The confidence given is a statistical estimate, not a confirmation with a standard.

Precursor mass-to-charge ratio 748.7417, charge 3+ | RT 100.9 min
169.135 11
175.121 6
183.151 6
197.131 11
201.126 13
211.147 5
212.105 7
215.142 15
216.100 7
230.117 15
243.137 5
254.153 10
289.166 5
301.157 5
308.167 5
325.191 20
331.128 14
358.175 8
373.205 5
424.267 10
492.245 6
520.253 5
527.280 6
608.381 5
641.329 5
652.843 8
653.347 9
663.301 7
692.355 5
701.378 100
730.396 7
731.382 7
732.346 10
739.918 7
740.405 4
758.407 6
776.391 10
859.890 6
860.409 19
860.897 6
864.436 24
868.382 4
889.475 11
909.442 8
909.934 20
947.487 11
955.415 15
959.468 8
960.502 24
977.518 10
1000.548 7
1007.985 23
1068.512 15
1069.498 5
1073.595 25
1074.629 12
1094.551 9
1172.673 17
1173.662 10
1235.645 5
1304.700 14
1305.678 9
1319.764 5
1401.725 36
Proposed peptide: ASLTGTQALPPLFSLGYHQSR
ID confidence: probable, 90%
Alternatives: none
Modified residues: none
Theoretical neutral mass: 2243.1699 Da
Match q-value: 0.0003
Source protein: Neutral alpha-glucosidase AB (GANAB, Q14697)
Position in protein: 380-400
Organism: Homo sapiens
Residues the ladder does not order: A1-T4, G5-L9, P11-L12, S14-Y17, H18-S20
Ions assigned:
175.12,y(1)
254.15,b(3)-H2O
358.18,int GTQA
373.21,b(4)
527.28,y(4)
641.33,b(7)-H2O
652.84,y(11)++
653.35,y(11)++ 13C
692.36,y(12)-H2O++
701.38,y(12)++
947.49,y(8)
1094.55,y(9)
1304.70,y(11)
1401.73,y(12)

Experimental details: Sample origin: Homo sapiens. The sample: strain: HK-2; material: cells; treatment: sodium oxalate. Peptides were produced with trypsin as the protease. The mass spectrometer used was Q Exactive, with HCD as the fragmentation method.